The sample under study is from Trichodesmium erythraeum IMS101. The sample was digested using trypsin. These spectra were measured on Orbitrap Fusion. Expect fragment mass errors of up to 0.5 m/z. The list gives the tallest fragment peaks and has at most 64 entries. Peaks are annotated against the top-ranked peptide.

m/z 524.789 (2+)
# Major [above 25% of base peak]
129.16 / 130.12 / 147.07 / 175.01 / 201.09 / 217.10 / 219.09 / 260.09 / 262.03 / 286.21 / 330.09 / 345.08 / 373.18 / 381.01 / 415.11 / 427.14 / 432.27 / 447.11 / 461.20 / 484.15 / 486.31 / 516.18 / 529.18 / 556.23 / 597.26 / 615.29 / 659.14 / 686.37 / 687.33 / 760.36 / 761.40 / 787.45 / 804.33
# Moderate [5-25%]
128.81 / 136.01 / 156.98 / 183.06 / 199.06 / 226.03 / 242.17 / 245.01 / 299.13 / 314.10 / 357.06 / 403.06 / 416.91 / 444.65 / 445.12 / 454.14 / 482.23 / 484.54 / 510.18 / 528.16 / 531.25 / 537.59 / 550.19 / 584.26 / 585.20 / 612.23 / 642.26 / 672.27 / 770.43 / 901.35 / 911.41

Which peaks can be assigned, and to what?
- 147.07: y1
- 260.09: y2
- 373.18: y3
- 486.31: y4
- 615.29: y5
- 686.37: y6
- 787.45: y7
- 901.35: y8
- 262.03: b2
- 242.17: y2-H2O
- 770.43: y7-NH3
- 245.01: b2-NH3
- 345.08: b3-H2O
- 659.14: b6-NH3

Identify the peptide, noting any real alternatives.
M(ox)NTAELLIK
Match confidence: 99%

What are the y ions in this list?
y1, y2, y3, y4, y5, y6, y7 and y8.

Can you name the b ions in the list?
b2.

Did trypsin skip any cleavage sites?
It has none.